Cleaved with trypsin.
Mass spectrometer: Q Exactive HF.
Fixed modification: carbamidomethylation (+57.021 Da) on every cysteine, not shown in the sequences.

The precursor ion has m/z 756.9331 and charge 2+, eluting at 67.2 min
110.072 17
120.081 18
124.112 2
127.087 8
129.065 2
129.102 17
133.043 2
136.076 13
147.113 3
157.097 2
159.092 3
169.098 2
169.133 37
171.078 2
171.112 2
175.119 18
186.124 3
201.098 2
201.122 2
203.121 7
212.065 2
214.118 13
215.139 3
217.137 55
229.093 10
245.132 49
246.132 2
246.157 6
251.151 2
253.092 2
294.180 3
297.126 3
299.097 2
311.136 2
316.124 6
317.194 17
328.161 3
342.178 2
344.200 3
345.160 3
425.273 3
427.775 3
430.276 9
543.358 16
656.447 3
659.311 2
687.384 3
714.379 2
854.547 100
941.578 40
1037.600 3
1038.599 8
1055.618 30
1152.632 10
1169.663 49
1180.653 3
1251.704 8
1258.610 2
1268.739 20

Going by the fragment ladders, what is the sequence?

The precursor's neutral mass is 1511.852 Da, given m/z 756.9331 and charge 2+.

Reading from the C-terminal end, the y series starts at water plus a proton (19.018):
y1 175.119: +156.101 = R
y2 246.157: +71.038 = A
y3 317.194: +71.037 = A
y4 430.276: +113.082 = L/I
y5 543.358: +113.082 = L/I
y6 656.447: +113.089 = L/I
y8 854.547: +198.100 = a gap that may be P + T (this step gives no order)
y9 941.578: +87.031 = S
y10 1055.618: +114.040 = N
y11 1169.663: +114.045 = N
y12 1268.739: +99.076 = V
Going from the last y ion to the whole peptide (MH+): 244.12 = a gap that may be F + P, or L/I + M (this step gives no order)

Reading from the N-terminal end, the b series starts at a proton (1.007):
b2 245.132: +244.125 = a gap that may be F + P, or L/I + M (this step gives no order)
b3 344.200: +99.068 = V
b 659.311: +315.111 = a gap that may be E + W (this step gives no order)

These steps get as far as [244.125 Da]VNNS[198.100 Da]LLLAAR, leaving the gaps open. Mass does not tell L from I, so L stands for either.

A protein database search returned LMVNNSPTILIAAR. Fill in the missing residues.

LM accounts for the 244.125 gap (calc. 244.125).
PT accounts for the 198.100 gap (calc. 198.100).
The whole peptide comes to 1511.849 Da, against 1511.852 measured.

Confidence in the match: 0.99
Matched peaks:
y1	175.119
y2	246.157
y3	317.194
y4	430.276
y5	543.358
y6	656.447
y8	854.547
y8 2+	427.775
y9	941.578
y10	1055.618
y11	1169.663
y12	1268.739
b2	245.132
b3	344.200
b6	659.311
y10-H2O	1037.600
y10-NH3	1038.599
y11-NH3	1152.632
y12-NH3	1251.704
a2	217.137
int. VN-CO	186.124
int. NN-CO	201.098
int. VN	214.118
int. TI	215.139
int. NN	229.093
int. NNS	316.124
int. VNN	328.161
int. MVN	345.160
int. PTIL	425.273